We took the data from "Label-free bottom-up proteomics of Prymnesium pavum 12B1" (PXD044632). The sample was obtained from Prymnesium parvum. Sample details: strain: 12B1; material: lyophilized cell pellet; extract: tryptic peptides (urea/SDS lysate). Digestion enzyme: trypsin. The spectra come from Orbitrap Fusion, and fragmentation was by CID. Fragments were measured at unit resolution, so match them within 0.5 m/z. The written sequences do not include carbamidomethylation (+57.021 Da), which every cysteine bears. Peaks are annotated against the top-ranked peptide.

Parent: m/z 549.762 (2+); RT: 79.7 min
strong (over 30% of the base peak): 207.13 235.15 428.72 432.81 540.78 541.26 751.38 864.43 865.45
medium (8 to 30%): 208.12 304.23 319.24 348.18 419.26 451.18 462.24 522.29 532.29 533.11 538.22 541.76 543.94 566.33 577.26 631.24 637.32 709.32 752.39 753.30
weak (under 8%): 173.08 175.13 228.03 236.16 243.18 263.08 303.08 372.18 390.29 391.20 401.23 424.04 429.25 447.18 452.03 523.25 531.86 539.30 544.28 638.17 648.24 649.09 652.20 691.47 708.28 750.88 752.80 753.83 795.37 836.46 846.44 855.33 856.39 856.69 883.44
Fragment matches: 175.13 y1 +R | 304.23 y2 +E | 451.18 y3 +F | 522.29 y4 +A | 637.32 y5 +D | 319.24 y5^2 | 751.38 y6 +N | 864.43 y7 +I | 432.81 y7^2 | 235.15 b2 +SF | 348.18 b3 +I | 462.24 b4 +N | 577.26 b5 +D | 648.24 b6 +A | 795.37 b7 +F | 846.44 y7-H2O | 631.24 b6-NH3 | 207.13 a2 | 540.78 prec-H2O^2 | 452.03 y3 isotope | 523.25 y4 isotope | 638.17 y5 isotope | 752.39 y6 isotope | 865.45 y7 isotope
ID: SFINDAFER
Estimated probability: 99%
Alternatives: none close
PTMs: none
Elemental formula: C49H71N13O16
Calculated mass: 1097.5142 Da
Bonds covered: 7 of 8
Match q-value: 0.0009
Peptide ends: one end was not made by the enzyme
Residues the ladder does not order: S1-F2